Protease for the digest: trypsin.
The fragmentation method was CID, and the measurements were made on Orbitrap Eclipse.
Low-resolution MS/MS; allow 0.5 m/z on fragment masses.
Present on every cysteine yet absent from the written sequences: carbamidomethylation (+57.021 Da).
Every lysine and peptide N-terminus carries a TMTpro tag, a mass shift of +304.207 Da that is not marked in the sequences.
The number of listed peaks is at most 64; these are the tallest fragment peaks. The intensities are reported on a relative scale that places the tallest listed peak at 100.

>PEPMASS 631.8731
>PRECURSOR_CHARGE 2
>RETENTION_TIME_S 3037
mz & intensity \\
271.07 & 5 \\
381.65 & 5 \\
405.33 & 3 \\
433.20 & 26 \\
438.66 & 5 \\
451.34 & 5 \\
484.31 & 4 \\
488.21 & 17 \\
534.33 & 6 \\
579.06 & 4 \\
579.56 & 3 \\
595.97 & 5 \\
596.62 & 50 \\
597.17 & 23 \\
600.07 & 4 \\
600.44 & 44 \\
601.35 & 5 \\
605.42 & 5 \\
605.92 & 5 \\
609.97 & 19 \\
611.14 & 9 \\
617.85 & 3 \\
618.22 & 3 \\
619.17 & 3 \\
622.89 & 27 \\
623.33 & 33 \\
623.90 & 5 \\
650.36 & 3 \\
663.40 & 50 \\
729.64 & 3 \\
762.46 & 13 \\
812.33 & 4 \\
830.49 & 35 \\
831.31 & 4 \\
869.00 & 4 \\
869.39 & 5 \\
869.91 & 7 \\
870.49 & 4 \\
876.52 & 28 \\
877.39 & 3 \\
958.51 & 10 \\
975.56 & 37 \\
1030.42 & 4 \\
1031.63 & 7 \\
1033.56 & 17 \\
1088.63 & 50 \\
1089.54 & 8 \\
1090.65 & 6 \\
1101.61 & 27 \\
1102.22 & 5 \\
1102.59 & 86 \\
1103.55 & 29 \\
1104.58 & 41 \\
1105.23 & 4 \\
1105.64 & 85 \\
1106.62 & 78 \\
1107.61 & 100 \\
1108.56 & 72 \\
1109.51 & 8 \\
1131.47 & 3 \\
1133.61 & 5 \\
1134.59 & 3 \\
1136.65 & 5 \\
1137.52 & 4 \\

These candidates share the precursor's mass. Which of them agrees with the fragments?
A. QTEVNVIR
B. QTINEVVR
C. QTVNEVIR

QTEVNVIR, option A. The counts of b and y ions that match are 10 for A, 5 for B and 7 for C.

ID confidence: 99%
Annotation: 405.33 = a1, 433.20 = b1, 484.31 = y4-NH3, 534.33 = b2, 600.44 = y5, 601.35 = y5 isotope, 622.89 = parent-H2O++, 663.40 = b3, 762.46 = b4, 830.49 = y7, 831.31 = y7 isotope, 876.52 = b5, 877.39 = b5 isotope, 958.51 = b6-NH3, 975.56 = b6, 1088.63 = b7, 1089.54 = b7 isotope